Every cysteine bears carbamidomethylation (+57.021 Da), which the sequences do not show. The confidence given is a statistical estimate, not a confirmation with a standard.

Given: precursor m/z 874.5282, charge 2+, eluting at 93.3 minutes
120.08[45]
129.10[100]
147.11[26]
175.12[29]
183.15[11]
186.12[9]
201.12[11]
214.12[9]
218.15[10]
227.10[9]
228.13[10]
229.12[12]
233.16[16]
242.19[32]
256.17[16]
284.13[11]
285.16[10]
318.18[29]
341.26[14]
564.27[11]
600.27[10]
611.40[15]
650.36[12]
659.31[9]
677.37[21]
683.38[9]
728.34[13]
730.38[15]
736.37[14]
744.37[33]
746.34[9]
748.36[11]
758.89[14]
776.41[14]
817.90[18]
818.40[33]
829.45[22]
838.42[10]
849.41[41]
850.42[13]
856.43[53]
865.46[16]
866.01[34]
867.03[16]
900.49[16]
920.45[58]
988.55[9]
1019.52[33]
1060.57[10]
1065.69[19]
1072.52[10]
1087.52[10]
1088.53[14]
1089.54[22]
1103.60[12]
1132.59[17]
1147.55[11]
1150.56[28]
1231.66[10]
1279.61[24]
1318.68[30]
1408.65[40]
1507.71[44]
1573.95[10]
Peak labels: {"y1": 175.12, "y9": 1065.69, "y10(2+)": 611.40, "b2": 214.12, "b3": 285.16, "b6": 683.38, "b14": 1573.95, "a2": 186.12, "prec-NH3(2+)": 866.01}
Putative IDs:
- NVALERPIQLVNILR - 90%
Modified residues: none; Formula: C78H138N24O21; Calculated monoisotopic mass: 1747.0468 Da; Precursor mass error: -2.9 ppm; Share of listed intensity explained: 11%; Cleavages seen: 5 of 14; Observed mass: 1747.042 Da

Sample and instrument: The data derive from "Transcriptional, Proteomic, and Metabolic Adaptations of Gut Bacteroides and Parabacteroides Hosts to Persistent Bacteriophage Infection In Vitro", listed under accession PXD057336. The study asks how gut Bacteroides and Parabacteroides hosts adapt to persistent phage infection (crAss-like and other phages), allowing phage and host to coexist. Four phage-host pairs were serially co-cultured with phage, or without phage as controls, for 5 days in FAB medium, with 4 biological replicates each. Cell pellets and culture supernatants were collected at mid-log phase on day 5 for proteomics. Protein digestion was performed with trypsin. Fragmentation was carried out by HCD, with Orbitrap Exploris 480 as the instrument.